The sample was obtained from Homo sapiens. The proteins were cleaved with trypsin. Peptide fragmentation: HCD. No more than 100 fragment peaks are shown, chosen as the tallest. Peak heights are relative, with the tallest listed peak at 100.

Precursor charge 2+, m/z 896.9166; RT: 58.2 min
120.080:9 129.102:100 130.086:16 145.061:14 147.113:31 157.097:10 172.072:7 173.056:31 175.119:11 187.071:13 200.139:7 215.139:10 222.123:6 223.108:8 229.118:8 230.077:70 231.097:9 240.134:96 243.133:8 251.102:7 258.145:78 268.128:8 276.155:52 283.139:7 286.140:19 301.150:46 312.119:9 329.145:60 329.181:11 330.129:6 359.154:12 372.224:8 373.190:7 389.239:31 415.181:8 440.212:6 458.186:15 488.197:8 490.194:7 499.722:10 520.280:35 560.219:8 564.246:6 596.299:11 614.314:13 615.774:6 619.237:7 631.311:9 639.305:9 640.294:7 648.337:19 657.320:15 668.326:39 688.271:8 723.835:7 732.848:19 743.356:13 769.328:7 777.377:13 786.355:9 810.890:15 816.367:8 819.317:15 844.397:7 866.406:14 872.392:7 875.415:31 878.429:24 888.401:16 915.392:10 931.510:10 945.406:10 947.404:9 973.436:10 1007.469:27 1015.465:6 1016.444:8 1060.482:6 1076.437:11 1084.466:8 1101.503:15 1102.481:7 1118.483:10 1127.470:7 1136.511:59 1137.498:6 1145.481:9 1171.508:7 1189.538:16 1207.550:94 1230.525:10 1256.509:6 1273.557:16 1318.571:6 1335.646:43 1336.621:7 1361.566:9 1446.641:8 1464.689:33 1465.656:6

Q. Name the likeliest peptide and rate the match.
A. (carb)-EGVEKAEETEQMIEK (99%)

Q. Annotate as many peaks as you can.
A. y1-H2O = 129.102, y1-NH3 = 130.086, a1 = 145.061, y1 = 147.113, int(GV) = 157.097, b1 = 173.056, int(KA) = 200.139, int(IE-CO) = 215.139, int(VE) = 229.118, b2 = 230.077, int(ET) = 231.097, int(IE) = 243.133, y2-H2O = 258.145, int(GVE-H2O) = 268.128, y2 = 276.155, int(GVE) = 286.140, a3 = 301.150, int(AEE-H2O) = 312.119, b3 = 329.145, int(EKA) = 329.181, int(AEE) = 330.129, int(TEQ) = 359.154, int(QMI) = 373.190, y3 = 389.239, b4 = 458.186, int(ETEQ) = 488.197, int(TEQM) = 490.194, b9-H2O^2 = 499.722, y4 = 520.280, b10-H2O^2 = 564.246, y5-NH3 = 631.311, b6-H2O = 639.305, b6-NH3 = 640.294, y5 = 648.337, b6 = 657.320, y11^2 = 668.326, y12-H2O^2 = 723.835, y12^2 = 732.848, b7-NH3 = 769.328, y6 = 777.377, b7 = 786.355, y14^2 = 810.890, y7 = 878.429, p-NH3^2 = 888.401, y8 = 1007.469, b9 = 1016.444, y9 = 1136.511, y10-H2O = 1189.538, y10 = 1207.550, b11 = 1273.557, y11 = 1335.646, y12 = 1464.689